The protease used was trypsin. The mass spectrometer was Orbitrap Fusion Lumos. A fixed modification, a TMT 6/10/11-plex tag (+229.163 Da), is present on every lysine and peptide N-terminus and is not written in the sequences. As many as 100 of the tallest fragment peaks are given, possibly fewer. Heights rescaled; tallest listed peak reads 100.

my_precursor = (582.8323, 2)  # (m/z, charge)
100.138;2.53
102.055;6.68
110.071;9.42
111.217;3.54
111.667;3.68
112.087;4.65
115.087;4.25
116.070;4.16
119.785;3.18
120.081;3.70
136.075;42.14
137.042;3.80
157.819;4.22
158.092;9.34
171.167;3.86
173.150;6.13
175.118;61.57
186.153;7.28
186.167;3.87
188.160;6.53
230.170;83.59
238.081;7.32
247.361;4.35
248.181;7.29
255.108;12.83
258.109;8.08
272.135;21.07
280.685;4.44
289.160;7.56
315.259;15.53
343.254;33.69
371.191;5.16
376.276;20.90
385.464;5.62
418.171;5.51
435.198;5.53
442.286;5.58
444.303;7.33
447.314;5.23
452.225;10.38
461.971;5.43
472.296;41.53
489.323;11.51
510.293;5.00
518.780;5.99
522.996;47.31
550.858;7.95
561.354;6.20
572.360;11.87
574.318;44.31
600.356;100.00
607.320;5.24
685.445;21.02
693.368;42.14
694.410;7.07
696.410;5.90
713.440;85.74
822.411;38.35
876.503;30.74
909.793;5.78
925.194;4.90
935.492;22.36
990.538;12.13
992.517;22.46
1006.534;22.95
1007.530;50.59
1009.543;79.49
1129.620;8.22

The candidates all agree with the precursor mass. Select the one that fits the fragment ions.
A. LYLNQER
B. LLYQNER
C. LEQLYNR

C, namely LEQLYNR. Matching b and y ions: 4 for A, 4 for B and 11 for C.

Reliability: almost certain
Marked peaks: 102.055 is immonium E, 112.087 is immonium R-NH3, 136.075 is immonium Y, 158.092 is y1-NH3, 175.118 is y1, 230.170 is intact tag, 258.109 is int(EQ), 272.135 is y2-NH3, 289.160 is y2, 315.259 is a1, 343.254 is b1, 371.191 is int(EQL), 435.198 is y3-NH3, 444.303 is a2, 452.225 is y3, 472.296 is b2, 572.360 is a3, 574.318 is p-NH3^2, 600.356 is b3, 685.445 is a4, 693.368 is y5, 696.410 is b4-NH3, 713.440 is b4, 822.411 is y6, 876.503 is b5, 990.538 is b6